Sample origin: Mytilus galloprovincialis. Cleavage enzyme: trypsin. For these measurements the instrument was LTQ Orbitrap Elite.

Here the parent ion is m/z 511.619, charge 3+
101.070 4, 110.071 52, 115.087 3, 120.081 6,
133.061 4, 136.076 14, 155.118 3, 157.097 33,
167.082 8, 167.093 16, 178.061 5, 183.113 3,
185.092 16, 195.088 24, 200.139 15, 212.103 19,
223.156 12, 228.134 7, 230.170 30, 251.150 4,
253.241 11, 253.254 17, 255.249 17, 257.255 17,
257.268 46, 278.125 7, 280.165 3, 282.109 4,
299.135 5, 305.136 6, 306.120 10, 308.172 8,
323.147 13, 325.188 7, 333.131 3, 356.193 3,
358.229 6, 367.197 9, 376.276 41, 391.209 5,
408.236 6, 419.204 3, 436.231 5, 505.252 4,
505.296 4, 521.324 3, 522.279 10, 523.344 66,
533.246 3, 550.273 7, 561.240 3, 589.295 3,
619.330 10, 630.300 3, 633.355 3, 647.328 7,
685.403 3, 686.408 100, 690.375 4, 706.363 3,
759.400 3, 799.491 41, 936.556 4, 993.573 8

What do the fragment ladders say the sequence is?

The precursor at m/z 511.619 with charge 3+ has a neutral mass of 1531.835 Da.

For the y series, read from the C-terminus and start from water plus a proton (19.018):
y1 376.276: +357.258 = K(+229.16)
y2 523.344: +147.068 = F
y3 686.408: +163.064 = Y
y4 799.491: +113.083 = L/I
y5 936.556: +137.065 = H
y6 993.573: +57.017 = G
From the final y ion to the full peptide (MH+): 539.27 = an open gap

b ladder (N-terminus first), start = proton (1.007):
b2 185.092: +184.085 = possibly P + S
b3 299.135: +114.043 = N

Between the cleavages of b 299.135 and y 993.573, by the precursor mass: 241.14 = possibly L/I + Q

What the steps support is (184.085 Da)N(241.14 Da)GHLYFK[+229.1629]; they leave the rest open. Any L could be I.

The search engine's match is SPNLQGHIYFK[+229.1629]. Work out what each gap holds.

184.085 = SP (calculated 184.085)
241.14 = LQ (calculated 241.143)
The whole peptide comes to 1531.835 Da, against 1531.835 measured.

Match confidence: near certain
Marked peaks: 101.07 = imm. Q, 110.07 = imm. H, 120.08 = imm. F, 136.08 = imm. Y, 157.10 = a2, 167.08 = b2-H2O, 167.09 = internal GH-CO, 185.09 = b2, 195.09 = internal GH, 200.14 = internal NL-CO, 212.10 = internal PN, 223.16 = internal HI-CO, 228.13 = internal NL, 230.17 = tag ion, 251.15 = internal HI, 282.11 = b3-NH3, 299.14 = b3, 308.17 = internal GHI, 323.15 = internal QGH, 325.19 = internal PNL, 356.19 = internal NLQ, 376.28 = y1, 436.23 = internal LQGH, 523.34 = y2, 647.33 = internal PNLQGH, 686.41 = y3, 799.49 = y4, 936.56 = y5, 993.57 = y6